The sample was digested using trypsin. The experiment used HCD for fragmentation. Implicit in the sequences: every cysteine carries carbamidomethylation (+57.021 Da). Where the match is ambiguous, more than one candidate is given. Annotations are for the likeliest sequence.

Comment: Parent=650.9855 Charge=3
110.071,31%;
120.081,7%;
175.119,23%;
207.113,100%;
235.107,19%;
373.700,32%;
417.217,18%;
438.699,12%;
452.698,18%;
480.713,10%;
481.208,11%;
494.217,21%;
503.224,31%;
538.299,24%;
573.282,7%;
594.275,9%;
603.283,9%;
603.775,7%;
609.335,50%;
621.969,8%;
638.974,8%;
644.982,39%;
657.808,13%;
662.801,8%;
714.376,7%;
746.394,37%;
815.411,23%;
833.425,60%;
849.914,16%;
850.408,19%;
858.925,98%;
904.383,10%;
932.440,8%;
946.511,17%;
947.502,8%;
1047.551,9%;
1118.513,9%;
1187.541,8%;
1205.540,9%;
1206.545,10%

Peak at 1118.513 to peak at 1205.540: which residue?
Measured gap 87.027 versus residue mass 87.032: a match to serine (S).

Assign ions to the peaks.
immonium H (110.071), immonium F (120.081), y1 (175.119), a2 (207.113), b2 (235.107), y6++ (373.700), y7++ (417.217), b8++ (452.698), b9-H2O++ (494.217), b9++ (503.224), y4 (538.299), b11-H2O++ (594.275), b11++ (603.283), y5 (609.335), precursor-H2O+++ (644.982), b12-H2O++ (662.801), y12++ (714.376), y6 (746.394), y14++ (815.411), y7 (833.425), y15-H2O++ (849.914), y15-NH3++ (850.408), y15++ (858.925), b8 (904.383), y8 (946.511), y9 (1047.551), b10 (1118.513), b11-H2O (1187.541), b11 (1205.540), b11 isotope (1206.545)

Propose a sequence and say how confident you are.
SFSSDRSHTLSHASYLR
Match probability: 99%

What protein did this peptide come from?
Ankyrin-2 (ANK2, Q01484, Homo sapiens), residues 901 to 917 (shared; other genes: 1).